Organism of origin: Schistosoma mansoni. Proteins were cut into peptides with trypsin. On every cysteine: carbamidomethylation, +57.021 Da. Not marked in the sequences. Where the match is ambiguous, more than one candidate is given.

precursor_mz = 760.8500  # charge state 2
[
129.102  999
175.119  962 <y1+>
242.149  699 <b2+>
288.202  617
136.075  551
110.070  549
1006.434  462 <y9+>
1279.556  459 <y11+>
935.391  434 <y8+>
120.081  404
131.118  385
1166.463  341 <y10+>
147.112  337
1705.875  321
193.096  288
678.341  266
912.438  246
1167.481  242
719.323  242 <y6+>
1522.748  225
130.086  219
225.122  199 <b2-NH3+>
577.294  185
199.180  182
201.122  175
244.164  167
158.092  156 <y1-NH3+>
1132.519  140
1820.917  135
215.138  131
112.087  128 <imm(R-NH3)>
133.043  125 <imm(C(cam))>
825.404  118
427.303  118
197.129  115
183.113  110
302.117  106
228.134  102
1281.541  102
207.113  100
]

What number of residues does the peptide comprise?
13 residues.

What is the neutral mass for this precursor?
1519.685 Da, from (m/z − 1.00728) × 2.

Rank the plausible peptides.
1) LQLCASECANQAR [confident]

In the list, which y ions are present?
y1, y6, y8, y9, y10 and y11.

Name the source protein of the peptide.
Protein FAM136A (G4LVF8), residues 89 to 101.

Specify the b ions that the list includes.
b2.